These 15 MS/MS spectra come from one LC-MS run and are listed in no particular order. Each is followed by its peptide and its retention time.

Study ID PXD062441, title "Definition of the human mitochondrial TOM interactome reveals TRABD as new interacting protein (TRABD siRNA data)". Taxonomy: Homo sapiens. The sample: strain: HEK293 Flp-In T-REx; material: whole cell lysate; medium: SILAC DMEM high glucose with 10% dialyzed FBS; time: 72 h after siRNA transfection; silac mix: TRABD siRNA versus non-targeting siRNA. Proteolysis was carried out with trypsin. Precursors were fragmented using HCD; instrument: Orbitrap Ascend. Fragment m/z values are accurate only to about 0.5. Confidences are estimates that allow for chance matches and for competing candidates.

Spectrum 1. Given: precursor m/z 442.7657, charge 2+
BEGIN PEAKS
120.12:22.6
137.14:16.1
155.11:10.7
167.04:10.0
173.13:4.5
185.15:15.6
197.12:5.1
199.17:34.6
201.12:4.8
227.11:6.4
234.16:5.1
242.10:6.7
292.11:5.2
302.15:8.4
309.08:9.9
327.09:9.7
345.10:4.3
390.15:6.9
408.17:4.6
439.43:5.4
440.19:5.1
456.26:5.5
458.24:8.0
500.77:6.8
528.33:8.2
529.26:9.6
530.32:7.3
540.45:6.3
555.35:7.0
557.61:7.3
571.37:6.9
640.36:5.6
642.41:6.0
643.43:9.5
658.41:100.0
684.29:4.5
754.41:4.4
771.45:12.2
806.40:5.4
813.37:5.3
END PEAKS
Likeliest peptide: LISLIC[Carbamidomethyl]R[Label:13C(6)15N(4)]
Posterior probability: 99%
Peak assignments:
m/z 185.15: y1
m/z 345.10: y2
m/z 458.24: y3
m/z 571.37: y4
m/z 658.41: y5
m/z 771.45: y6
m/z 227.11: b2
m/z 540.45: b5
m/z 167.04: y1-H2O
m/z 327.09: y2-H2O
m/z 640.36: y5-H2O
m/z 754.41: y6-NH3
m/z 199.17: a2
RT: 44.8 min

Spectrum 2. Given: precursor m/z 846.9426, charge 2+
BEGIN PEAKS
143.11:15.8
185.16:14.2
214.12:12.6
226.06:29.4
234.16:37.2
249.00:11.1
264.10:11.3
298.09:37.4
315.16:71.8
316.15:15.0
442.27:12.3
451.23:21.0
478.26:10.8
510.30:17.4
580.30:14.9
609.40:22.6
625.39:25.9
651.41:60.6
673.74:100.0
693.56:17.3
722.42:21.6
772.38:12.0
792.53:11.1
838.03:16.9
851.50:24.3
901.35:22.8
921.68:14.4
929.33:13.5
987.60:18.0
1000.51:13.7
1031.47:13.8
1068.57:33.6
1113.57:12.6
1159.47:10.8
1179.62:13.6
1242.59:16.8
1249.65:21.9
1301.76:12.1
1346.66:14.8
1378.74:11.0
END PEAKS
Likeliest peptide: FEDPK[Label:13C(6)15N(2)]FEVIEK[Label:13C(6)15N(2)]PQA
Posterior probability: 99%
Peak assignments:
m/z 315.16: y3
m/z 451.23: y4
m/z 580.30: y5
m/z 693.56: y6
m/z 792.53: y7
m/z 921.68: y8
m/z 1068.57: y9
m/z 1301.76: y11
m/z 651.41: y11^2
m/z 625.39: b5
m/z 772.38: b6
m/z 901.35: b7
m/z 1000.51: b8
m/z 1113.57: b9
m/z 1242.59: b10
m/z 1378.74: b11
m/z 298.09: y3-NH3
m/z 249.00: a2
m/z 838.03: p-H2O^2
RT: 49.5 min

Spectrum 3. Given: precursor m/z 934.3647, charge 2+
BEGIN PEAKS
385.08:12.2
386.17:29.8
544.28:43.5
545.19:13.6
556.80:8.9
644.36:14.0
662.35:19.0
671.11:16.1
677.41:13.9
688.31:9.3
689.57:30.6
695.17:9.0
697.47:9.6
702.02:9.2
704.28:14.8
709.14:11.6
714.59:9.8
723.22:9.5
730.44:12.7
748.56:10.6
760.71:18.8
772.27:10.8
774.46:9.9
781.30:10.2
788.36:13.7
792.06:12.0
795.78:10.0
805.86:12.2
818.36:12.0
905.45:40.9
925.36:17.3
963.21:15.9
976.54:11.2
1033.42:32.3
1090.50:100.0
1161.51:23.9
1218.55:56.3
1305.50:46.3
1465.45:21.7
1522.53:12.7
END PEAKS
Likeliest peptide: SGGSGGC[Carbamidomethyl]SGAGGASNC[Carbamidomethyl]GTGSGR[Label:13C(6)15N(4)]
Posterior probability: 99%
Peak assignments:
m/z 386.17: y4
m/z 544.28: y6
m/z 704.28: y7
m/z 818.36: y8
m/z 905.45: y9
m/z 976.54: y10
m/z 1033.42: y11
m/z 1090.50: y12
m/z 1161.51: y13
m/z 1218.55: y14
m/z 1305.50: y15
m/z 963.21: b13
m/z 644.36: y15-H2O^2
m/z 781.30: y18-H2O^2
m/z 385.08: b6-H2O
m/z 1465.45: b18-NH3 or y16
m/z 1522.53: y17 or b19-NH3
m/z 925.36: p-H2O^2
RT: 11.6 min

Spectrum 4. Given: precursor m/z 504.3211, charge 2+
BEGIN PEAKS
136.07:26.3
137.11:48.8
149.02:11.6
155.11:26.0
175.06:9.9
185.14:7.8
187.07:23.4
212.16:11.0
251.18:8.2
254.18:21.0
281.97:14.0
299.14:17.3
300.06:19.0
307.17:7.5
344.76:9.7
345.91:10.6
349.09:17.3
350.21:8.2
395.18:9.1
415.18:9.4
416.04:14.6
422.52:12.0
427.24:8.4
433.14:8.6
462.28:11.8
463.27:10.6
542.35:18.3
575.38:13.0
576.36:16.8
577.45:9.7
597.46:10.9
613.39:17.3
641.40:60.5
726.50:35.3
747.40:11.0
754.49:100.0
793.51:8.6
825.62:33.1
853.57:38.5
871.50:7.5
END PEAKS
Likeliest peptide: LR[Label:13C(6)15N(4)]DFVLVK[Label:13C(6)15N(2)]
Posterior probability: 99%
Peak assignments:
m/z 155.11: y1
m/z 254.18: y2
m/z 613.39: y5
m/z 307.17: y5^2
m/z 395.18: b3
m/z 542.35: b4
m/z 641.40: b5
m/z 754.49: b6
m/z 853.57: b7
m/z 137.11: y1-H2O
m/z 726.50: a6
RT: 42.2 min

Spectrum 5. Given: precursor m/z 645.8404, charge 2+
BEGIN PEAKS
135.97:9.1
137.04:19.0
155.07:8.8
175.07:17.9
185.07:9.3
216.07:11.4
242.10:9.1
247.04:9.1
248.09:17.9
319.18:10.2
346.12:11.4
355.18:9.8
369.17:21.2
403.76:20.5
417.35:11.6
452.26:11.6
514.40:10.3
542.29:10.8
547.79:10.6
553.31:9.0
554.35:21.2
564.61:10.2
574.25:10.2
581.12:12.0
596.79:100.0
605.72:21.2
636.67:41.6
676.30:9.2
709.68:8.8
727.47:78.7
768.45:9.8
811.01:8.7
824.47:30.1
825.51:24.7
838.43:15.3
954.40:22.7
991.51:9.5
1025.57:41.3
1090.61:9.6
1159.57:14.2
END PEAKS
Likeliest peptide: EK[Label:13C(6)15N(2)]AEGDVAALNR[Label:13C(6)15N(4)]
Posterior probability: 98%
Peak assignments:
m/z 185.07: y1
m/z 554.35: y5
m/z 768.45: y7
m/z 954.40: y9
m/z 1025.57: y10
m/z 369.17: b7^2
m/z 248.09: b2-H2O
m/z 319.18: b3-H2O
m/z 636.67: p-H2O^2
RT: 22.2 min

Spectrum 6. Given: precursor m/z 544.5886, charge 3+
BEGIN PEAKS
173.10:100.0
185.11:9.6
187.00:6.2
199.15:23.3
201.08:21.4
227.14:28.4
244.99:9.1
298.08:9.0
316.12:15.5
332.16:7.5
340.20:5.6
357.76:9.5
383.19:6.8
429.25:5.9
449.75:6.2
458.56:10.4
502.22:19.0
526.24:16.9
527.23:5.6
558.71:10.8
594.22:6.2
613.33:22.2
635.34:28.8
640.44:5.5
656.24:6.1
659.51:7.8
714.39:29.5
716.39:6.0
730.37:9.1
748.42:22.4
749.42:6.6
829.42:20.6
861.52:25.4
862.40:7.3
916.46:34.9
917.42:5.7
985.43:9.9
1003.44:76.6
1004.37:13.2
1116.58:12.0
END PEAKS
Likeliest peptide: SLEDALSSDTSGHFR[Label:13C(6)15N(4)]
Posterior probability: 99%
Peak assignments:
m/z 185.11: y1
m/z 332.16: y2
m/z 526.24: y4
m/z 613.33: y5
m/z 714.39: y6
m/z 357.76: y6^2
m/z 829.42: y7
m/z 916.46: y8
m/z 458.56: y8^2
m/z 1003.44: y9
m/z 502.22: y9^2
m/z 1116.58: y10
m/z 558.71: y10^2
m/z 594.22: y11^2
m/z 201.08: b2
m/z 449.75: y8-H2O^2
m/z 985.43: y9-H2O
m/z 173.10: a2
m/z 527.23: y4 13C
m/z 917.42: y8 13C
m/z 1004.37: y9 13C
RT: 45.9 min

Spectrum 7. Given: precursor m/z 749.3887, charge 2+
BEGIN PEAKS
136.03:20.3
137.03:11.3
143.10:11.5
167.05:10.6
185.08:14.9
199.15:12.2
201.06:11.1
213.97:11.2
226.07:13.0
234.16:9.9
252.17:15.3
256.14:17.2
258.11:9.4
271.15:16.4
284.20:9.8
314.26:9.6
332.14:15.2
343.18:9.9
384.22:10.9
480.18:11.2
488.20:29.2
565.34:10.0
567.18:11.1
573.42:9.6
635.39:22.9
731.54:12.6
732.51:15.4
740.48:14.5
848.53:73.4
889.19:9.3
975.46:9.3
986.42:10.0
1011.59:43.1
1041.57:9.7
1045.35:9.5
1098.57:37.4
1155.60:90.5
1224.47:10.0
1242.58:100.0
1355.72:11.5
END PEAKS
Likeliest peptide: AALSGSYVNFGVFR[Label:13C(6)15N(4)]
Posterior probability: 99%
Peak assignments:
m/z 185.08: y1
m/z 332.14: y2
m/z 488.20: y4
m/z 635.39: y5
m/z 848.53: y7
m/z 1011.59: y8
m/z 1098.57: y9
m/z 1155.60: y10
m/z 1242.58: y11
m/z 1355.72: y12
m/z 143.10: b2
m/z 256.14: b3
m/z 343.18: b4
m/z 167.05: y1-H2O
m/z 314.26: y2-H2O
m/z 740.48: p-H2O^2
m/z 136.03: Imm-Y
RT: 63.0 min

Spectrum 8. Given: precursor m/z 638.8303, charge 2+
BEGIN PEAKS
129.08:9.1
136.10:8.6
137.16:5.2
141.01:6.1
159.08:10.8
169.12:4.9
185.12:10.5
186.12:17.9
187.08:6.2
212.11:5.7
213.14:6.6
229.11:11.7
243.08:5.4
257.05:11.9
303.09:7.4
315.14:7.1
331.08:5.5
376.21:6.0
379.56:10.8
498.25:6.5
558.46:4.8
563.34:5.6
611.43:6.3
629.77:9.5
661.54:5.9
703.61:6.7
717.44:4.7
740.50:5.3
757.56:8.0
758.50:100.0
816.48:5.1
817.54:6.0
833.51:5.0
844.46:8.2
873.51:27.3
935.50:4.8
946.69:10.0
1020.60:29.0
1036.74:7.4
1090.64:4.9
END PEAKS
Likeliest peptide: AGGAFDPYTLVR[Label:13C(6)15N(4)]
Posterior probability: 99%
Peak assignments:
m/z 185.12: y1
m/z 498.25: y4
m/z 661.54: y5
m/z 758.50: y6
m/z 379.56: y6^2
m/z 873.51: y7
m/z 1020.60: y8
m/z 129.08: b2
m/z 186.12: b3
m/z 257.05: b4
m/z 740.50: y6-H2O
m/z 169.12: b3-NH3
m/z 229.11: a4
m/z 376.21: a5
m/z 629.77: p-H2O^2
m/z 136.10: Imm-Y
RT: 56.7 min

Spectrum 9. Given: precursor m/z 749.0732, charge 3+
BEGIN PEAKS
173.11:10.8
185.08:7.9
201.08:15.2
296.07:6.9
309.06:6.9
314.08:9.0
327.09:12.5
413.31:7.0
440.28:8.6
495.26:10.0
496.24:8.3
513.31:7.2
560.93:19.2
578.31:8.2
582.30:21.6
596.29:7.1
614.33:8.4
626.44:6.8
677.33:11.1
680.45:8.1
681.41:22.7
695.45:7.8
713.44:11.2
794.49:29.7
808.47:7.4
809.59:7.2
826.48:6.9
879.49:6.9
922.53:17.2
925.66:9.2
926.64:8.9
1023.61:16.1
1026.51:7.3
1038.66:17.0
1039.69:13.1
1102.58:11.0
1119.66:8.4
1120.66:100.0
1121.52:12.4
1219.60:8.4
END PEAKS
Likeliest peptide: EALAQTVLAEVPTQLVSYFR[Label:13C(6)15N(4)]
Posterior probability: 99%
Peak assignments:
m/z 185.08: y1
m/z 495.26: y3
m/z 582.30: y4
m/z 681.41: y5
m/z 794.49: y6
m/z 922.53: y7
m/z 1023.61: y8
m/z 1120.66: y9
m/z 560.93: y9^2
m/z 1219.60: y10
m/z 201.08: b2
m/z 513.31: b5
m/z 614.33: b6
m/z 713.44: b7
m/z 826.48: b8
m/z 1026.51: b10
m/z 1102.58: y9-H2O
m/z 296.07: b3-H2O
m/z 596.29: b6-H2O
m/z 695.45: b7-H2O
m/z 808.47: b8-H2O
m/z 879.49: b9-H2O
m/z 173.11: a2
m/z 314.08: b3 or y2-H2O
m/z 1121.52: y9 13C
RT: 74.3 min

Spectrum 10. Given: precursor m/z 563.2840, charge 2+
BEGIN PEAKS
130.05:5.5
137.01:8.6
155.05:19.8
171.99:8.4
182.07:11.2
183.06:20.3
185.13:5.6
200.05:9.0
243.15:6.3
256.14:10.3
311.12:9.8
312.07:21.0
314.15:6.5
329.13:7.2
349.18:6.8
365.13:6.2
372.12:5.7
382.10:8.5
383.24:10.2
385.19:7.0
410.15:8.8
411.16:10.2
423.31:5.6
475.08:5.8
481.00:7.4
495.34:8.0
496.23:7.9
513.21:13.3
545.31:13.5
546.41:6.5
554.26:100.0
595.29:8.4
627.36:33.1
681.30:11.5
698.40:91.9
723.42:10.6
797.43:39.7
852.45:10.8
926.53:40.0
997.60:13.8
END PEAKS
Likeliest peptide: QAEVANQETK[Label:13C(6)15N(2)]
Posterior probability: 99%
Peak assignments:
m/z 155.05: y1
m/z 256.14: y2
m/z 385.19: y3
m/z 513.21: y4
m/z 627.36: y5
m/z 314.15: y5^2
m/z 698.40: y6
m/z 797.43: y7
m/z 926.53: y8
m/z 997.60: y9
m/z 200.05: b2
m/z 329.13: b3
m/z 137.01: y1-H2O
m/z 495.34: y4-H2O
m/z 681.30: y6-NH3
m/z 182.07: b2-H2O
m/z 183.06: b2-NH3
m/z 311.12: b3-H2O
m/z 312.07: b3-NH3
m/z 410.15: b4-H2O
m/z 411.16: b4-NH3
m/z 595.29: b6-H2O
m/z 723.42: b7-H2O
m/z 852.45: b8-H2O
m/z 171.99: a2
m/z 554.26: p-H2O^2
RT: 12.2 min

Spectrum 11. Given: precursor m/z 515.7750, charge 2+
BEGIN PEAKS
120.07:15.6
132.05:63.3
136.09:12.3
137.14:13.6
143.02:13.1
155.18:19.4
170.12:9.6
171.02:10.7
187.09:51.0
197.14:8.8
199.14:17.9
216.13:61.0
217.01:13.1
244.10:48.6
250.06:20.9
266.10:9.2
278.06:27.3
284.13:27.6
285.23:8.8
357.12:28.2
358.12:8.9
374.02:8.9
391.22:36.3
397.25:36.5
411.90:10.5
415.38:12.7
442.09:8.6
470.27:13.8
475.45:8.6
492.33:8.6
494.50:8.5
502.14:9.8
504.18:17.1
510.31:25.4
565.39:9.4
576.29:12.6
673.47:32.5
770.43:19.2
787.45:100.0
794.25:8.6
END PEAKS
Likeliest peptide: GWNYILEK[Label:13C(6)15N(2)]
Posterior probability: 99%
Peak assignments:
m/z 155.18: y1
m/z 284.13: y2
m/z 397.25: y3
m/z 510.31: y4
m/z 673.47: y5
m/z 787.45: y6
m/z 244.10: b2
m/z 358.12: b3
m/z 137.14: y1-H2O
m/z 492.33: y4-H2O
m/z 770.43: y6-NH3
m/z 504.18: b4-NH3
m/z 216.13: a2
m/z 136.09: Imm-Y
RT: 48.8 min

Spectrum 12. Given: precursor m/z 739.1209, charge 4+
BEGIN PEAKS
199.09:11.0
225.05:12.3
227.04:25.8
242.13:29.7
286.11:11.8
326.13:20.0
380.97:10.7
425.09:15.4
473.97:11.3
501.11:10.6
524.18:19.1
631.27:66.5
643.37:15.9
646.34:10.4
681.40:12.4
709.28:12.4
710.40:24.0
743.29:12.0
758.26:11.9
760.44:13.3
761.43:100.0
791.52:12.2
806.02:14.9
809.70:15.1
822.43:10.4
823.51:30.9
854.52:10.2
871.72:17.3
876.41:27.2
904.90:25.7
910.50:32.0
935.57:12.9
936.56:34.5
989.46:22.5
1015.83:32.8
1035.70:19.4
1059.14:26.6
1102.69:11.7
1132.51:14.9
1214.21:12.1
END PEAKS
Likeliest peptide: IQVDAYFSPIHSQLDHLLDPSSFTGR[Label:13C(6)15N(4)]
Posterior probability: 99%
Peak assignments:
m/z 761.43: y7
m/z 876.41: y8
m/z 989.46: y9
m/z 1102.69: y10
m/z 910.50: y16^2
m/z 1015.83: y18^2
m/z 1059.14: y19^2
m/z 1132.51: y20^2
m/z 1214.21: y21^2
m/z 809.70: y21^3
m/z 326.13: y3-NH3
m/z 646.34: y6-H2O
m/z 791.52: b14-H2O^2
m/z 225.05: b2-NH3 or y2-NH3
m/z 242.13: y2 or b2
m/z 904.90: y24^3 or b24^3
RT: 70.0 min

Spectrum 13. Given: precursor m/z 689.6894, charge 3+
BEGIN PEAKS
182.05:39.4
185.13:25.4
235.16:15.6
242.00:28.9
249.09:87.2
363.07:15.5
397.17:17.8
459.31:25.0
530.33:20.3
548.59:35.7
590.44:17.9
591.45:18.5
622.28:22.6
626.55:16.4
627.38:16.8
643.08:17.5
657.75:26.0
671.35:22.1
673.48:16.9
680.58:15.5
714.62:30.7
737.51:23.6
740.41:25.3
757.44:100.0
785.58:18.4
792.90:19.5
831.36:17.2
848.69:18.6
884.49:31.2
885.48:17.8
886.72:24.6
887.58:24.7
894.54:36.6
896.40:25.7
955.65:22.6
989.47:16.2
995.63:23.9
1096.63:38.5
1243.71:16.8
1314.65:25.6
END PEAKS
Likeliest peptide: YLESFLAFTTHPSQFLR[Label:13C(6)15N(4)]
Posterior probability: 99%
Peak assignments:
m/z 185.13: y1
m/z 757.44: y6
m/z 894.54: y7
m/z 995.63: y8
m/z 1096.63: y9
m/z 548.59: y9^2
m/z 1243.71: y10
m/z 1314.65: y11
m/z 657.75: y11^2
m/z 714.62: y12^2
m/z 831.36: y14^2
m/z 896.40: y15^2
m/z 740.41: y6-NH3
m/z 249.09: a2
m/z 622.28: b5-H2O or y10^2
RT: 68.6 min

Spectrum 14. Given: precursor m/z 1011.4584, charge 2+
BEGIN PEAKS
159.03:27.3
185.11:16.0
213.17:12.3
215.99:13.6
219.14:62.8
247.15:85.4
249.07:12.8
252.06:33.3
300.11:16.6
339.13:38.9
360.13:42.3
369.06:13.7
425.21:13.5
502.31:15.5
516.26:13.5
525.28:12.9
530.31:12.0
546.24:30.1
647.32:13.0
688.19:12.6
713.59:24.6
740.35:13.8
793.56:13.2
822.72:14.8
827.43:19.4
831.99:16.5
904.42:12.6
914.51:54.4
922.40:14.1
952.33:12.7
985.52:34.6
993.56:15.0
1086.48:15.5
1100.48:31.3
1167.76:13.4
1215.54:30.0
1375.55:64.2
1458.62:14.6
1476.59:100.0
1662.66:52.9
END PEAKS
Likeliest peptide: VFIWTC[Carbamidomethyl]DDASSNTWSPK[Label:13C(6)15N(2)]
Posterior probability: 99%
Peak assignments:
m/z 252.06: y2
m/z 339.13: y3
m/z 525.28: y4
m/z 740.35: y6
m/z 827.43: y7
m/z 914.51: y8
m/z 985.52: y9
m/z 1100.48: y10
m/z 1215.54: y11
m/z 1375.55: y12
m/z 688.19: y12^2
m/z 1476.59: y13
m/z 1662.66: y14
m/z 831.99: y14^2
m/z 247.15: b2
m/z 360.13: b3
m/z 546.24: b4
m/z 647.32: b5
m/z 922.40: b7
m/z 1458.62: y13-H2O
m/z 904.42: b7-H2O
m/z 219.14: a2
m/z 159.03: Imm-W
RT: 60.8 min

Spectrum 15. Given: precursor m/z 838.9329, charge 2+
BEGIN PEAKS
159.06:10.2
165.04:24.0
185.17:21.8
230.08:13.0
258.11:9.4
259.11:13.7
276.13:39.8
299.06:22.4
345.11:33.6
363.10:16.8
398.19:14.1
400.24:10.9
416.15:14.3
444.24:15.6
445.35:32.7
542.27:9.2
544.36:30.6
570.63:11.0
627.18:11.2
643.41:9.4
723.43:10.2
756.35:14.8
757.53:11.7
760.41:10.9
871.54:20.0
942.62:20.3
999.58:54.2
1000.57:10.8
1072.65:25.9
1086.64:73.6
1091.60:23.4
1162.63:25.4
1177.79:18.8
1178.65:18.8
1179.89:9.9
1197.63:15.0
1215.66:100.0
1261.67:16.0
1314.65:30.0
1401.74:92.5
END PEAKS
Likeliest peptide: FQSVESGANNVVFIR[Label:13C(6)15N(4)]
Posterior probability: 99%
Peak assignments:
m/z 185.17: y1
m/z 445.35: y3
m/z 544.36: y4
m/z 643.41: y5
m/z 871.54: y7
m/z 942.62: y8
m/z 999.58: y9
m/z 1086.64: y10
m/z 1215.66: y11
m/z 1314.65: y12
m/z 1401.74: y13
m/z 276.13: b2
m/z 363.10: b3
m/z 1197.63: y11-H2O
m/z 258.11: b2-H2O
m/z 259.11: b2-NH3
m/z 345.11: b3-H2O
m/z 444.24: b4-H2O
m/z 1000.57: y9 13C
RT: 53.3 min